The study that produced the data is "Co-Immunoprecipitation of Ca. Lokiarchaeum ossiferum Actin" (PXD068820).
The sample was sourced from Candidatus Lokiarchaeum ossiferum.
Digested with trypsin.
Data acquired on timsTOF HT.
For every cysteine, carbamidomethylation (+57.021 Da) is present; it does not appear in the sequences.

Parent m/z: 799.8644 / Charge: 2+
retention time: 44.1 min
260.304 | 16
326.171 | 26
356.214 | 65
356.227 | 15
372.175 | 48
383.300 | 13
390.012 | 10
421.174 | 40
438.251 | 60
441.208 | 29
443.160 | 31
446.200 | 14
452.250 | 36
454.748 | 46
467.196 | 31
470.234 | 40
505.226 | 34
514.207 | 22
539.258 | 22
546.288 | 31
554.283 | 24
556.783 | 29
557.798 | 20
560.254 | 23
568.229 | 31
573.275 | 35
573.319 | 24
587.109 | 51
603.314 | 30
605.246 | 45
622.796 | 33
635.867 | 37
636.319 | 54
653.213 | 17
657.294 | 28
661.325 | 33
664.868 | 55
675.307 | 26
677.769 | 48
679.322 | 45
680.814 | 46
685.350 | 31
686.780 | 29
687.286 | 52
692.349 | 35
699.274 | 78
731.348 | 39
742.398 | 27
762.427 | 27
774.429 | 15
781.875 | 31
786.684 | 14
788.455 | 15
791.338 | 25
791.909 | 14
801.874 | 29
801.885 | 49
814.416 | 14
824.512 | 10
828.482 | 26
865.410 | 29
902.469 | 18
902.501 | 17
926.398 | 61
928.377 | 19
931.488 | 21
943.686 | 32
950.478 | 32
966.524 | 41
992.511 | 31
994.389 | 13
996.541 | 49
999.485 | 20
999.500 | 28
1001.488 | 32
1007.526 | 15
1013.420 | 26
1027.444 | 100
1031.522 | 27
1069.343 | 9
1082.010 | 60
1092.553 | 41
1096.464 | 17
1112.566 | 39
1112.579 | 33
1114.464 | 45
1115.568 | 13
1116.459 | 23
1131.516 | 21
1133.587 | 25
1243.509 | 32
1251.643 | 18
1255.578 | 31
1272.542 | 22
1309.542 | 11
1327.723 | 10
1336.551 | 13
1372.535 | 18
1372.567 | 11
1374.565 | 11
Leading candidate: LIEESTNLMMDM(ox)R (prob. 0.55); LIEESTNLMM(ox)DMR (prob. 0.40)
Same sequence; the site is what is uncertain.
Protein: Dihydromethanophenazine:CoB--CoM heterodisulfide reductase subunit D (NEF87_004857, A0ABY6HYH4)
Neutral mass: 1597.714 Da
Ion assignments (best match):
m/z 568.23: y4
m/z 699.27: y5
m/z 926.40: y7
m/z 1027.44: y8
m/z 1114.46: y9
m/z 1243.51: y10
m/z 1372.57: y11
m/z 686.78: y11(2+)
m/z 356.21: b3
m/z 1031.52: b9
m/z 505.23: y8-H2O(2+)
m/z 1096.46: y9-H2O
m/z 677.77: y11-H2O(2+)
m/z 554.28: b5-H2O
m/z 791.34: prec-NH3(2+)